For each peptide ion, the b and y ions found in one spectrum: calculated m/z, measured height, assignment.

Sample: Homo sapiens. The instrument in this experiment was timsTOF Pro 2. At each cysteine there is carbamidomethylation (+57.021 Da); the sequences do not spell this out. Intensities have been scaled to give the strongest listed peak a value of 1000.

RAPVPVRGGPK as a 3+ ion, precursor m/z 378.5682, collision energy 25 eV
301.187	254 "y_3"
325.198	119 "b_3"
355.719	502 "y_7++"
358.208	114 "y_4"
388.748	347 "b_7++"
417.259	347 "b_8++"
424.267	425 "b_4"
445.770	1000 "b_9++"
514.310	316 "y_5"
521.319	130 "b_5"
613.378	187 "y_6"
620.388	228 "b_6"
710.431	295 "y_7"
906.552	270 "y_9"
977.589	135 "y_10"

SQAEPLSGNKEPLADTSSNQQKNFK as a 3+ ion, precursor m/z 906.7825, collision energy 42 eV
287.135	324 "b_3"
408.224	149 "y_3"
416.178	135 "b_4"
536.319	311 "y_4"
571.278	581 "b_11++"
664.378	351 "y_5"
684.331	743 "y_12++"
906.479	311 "y_7"
993.511	162 "y_8"
1047.016	162 "y_19++"
1103.559	297 "y_20++"
1152.085	1000 "y_21++"
1181.591	338 "y_10"
1216.606	500 "y_22++"
1252.125	527 "y_23++"
1286.617	527 "b_24++"
1296.618	149 "y_11"
1367.655	135 "y_12"
1577.792	149 "y_14"

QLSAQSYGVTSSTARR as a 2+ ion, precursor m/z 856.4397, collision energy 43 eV
242.150	1000 "b_2"
329.182	712 "b_3"
400.219	137 "b_4"
503.305	663 "y_4"
528.278	413 "b_5"
677.369	363 "y_6"
778.373	513 "b_7"
778.417	125 "y_7"
934.506	363 "y_9"
1184.602	312 "y_11"
1312.660	363 "y_12"

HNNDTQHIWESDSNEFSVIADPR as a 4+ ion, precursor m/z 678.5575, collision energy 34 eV
272.172	1000 "y_2"
571.320	451 "y_5"
638.279	196 "b_10++"
675.320	255 "y_12++"
710.285	451 "b_6"
757.420	235 "y_7"
782.824	510 "b_13++"
783.358	980 "y_14++"
847.344	255 "b_7"
904.367	569 "b_15++"
904.489	529 "y_8"
960.428	549 "b_8"
1275.550	529 "b_10"
1564.641	431 "b_13"

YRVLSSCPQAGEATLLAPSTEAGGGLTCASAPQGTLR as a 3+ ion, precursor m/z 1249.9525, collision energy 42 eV
288.203	741 "y_2"
446.272	828 "y_4"
671.383	379 "y_6"
710.338	828 "b_13++"
742.421	190 "y_7"
817.404	638 "b_15++"
829.453	672 "y_8"
866.419	172 "b_7"
873.946	1000 "b_16++"
909.464	396 "b_17++"
1001.487	586 "y_21++"
1001.507	172 "b_19++"
1152.070	845 "b_22++"
1161.568	190 "y_11"
1162.567	172 "b_10"
1180.581	172 "b_23++"
1388.695	379 "y_14"
1441.719	207 "y_30++"
1445.717	414 "y_15"
1460.202	448 "b_29++"
1503.718	207 "b_30++"
1516.754	172 "y_16"
1539.237	414 "b_31++"
1633.800	172 "b_15"
1645.796	845 "y_17"

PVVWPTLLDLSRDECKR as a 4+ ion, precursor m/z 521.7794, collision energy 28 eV
296.197	1000 "b_3"
463.245	613 "y_3"
482.276	347 "b_4"
532.269	600 "y_8++"
589.783	813 "y_9++"
646.325	1000 "y_10++"
680.377	440 "b_6"
702.867	333 "y_11++"
753.391	320 "y_12++"

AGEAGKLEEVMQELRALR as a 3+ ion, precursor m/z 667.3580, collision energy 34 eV
258.108	169 "b_3"
314.716	813 "y_5++"
443.267	525 "y_7++"
514.262	407 "b_6"
558.321	746 "y_9++"
622.843	813 "y_10++"
627.346	508 "b_7"
687.364	864 "y_11++"
743.906	1000 "y_12++"
756.389	169 "b_8"
807.953	763 "y_13++"
821.417	186 "b_15++"
836.464	746 "y_14++"
856.935	813 "b_16++"
871.983	949 "y_15++"
885.431	593 "b_9"
885.526	169 "y_7"
936.504	390 "y_16++"
965.015	881 "y_17++"
984.500	169 "b_10"
1243.599	576 "b_12"

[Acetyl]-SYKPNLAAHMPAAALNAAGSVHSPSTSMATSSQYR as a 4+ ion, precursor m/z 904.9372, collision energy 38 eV
293.113	325 "b_2"
512.764	1000 "b_9++"
553.273	350 "y_4"
578.284	958 "b_10++"
626.811	492 "b_11++"
658.301	83 "y_12++"
697.848	83 "b_13++"
701.817	83 "y_13++"
733.366	192 "b_14++"
741.353	83 "y_6"
770.346	442 "y_14++"
816.425	92 "b_7"
846.930	83 "b_16++"
863.397	83 "y_16++"
882.448	83 "b_17++"
887.462	175 "b_8"
891.907	650 "y_17++"
927.426	400 "y_18++"
1019.966	425 "y_20++"
1024.521	233 "b_9"
1030.462	292 "y_9"
1039.528	92 "b_21++"
1076.508	233 "y_21++"
1147.545	83 "y_23++"
1151.573	408 "b_23++"
1155.562	92 "b_10"
1183.064	183 "y_24++"
1231.590	300 "y_25++"
1315.595	100 "y_12"
1402.627	92 "y_13"

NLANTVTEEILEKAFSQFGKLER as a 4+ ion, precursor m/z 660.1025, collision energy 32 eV
228.134	417 "b_2"
299.171	300 "b_3"
375.219	383 "y_6++"
417.246	92 "y_3"
439.248	400 "y_7++"
482.764	275 "y_8++"
514.262	92 "b_5"
545.341	167 "y_4"
556.298	700 "y_9++"
591.817	192 "y_10++"
602.362	292 "y_5"
720.386	192 "y_12++"
749.430	167 "y_6"
776.928	1000 "y_13++"
833.470	350 "y_14++"
877.489	308 "y_7"
897.991	92 "y_15++"
964.521	92 "y_8"
1013.036	467 "y_17++"
1062.570	217 "y_18++"
1111.079	100 "b_20++"
1111.589	175 "y_9"
1113.094	233 "y_19++"
1182.627	258 "y_10"

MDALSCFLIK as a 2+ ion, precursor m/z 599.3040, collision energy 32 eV
247.075	1000 "b_2"
260.197	265 "y_2"
318.112	485 "b_3"
373.281	409 "y_3"
518.228	189 "b_5"
520.349	303 "y_4"
680.380	83 "y_5"
767.412	523 "y_6"
880.496	182 "y_7"
951.533	83 "y_8"
1066.560	250 "y_9"

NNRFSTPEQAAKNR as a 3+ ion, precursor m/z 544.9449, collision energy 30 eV
280.169	283 "y_5++"
289.162	508 "y_2"
344.198	134 "y_6++"
385.194	348 "b_3"
408.720	444 "y_7++"
409.201	59 "b_7++"
417.257	241 "y_3"
457.246	562 "y_8++"
488.294	920 "y_4"
532.263	310 "b_4"
537.752	155 "b_9++"
551.286	64 "y_10++"
559.331	289 "y_5"
573.270	289 "b_10++"
619.295	305 "b_5"
687.390	931 "y_6"
720.342	1000 "b_6"
816.432	310 "y_7"
913.485	283 "y_8"
946.438	251 "b_8"
1014.533	53 "y_9"
1145.533	123 "b_10"

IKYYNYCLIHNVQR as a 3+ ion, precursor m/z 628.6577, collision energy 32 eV
303.178	186 "y_2"
402.246	407 "y_3"
405.250	712 "b_3"
423.213	695 "b_6++"
516.289	796 "y_4"
520.277	525 "y_8++"
601.809	966 "y_9++"
653.348	813 "y_5"
658.830	729 "y_10++"
684.842	186 "b_10++"
740.362	1000 "y_11++"
741.864	966 "b_11++"
766.432	220 "y_6"
821.893	678 "y_12++"
879.516	373 "y_7"
1039.547	441 "y_8"
1118.534	407 "b_8"
1202.610	373 "y_9"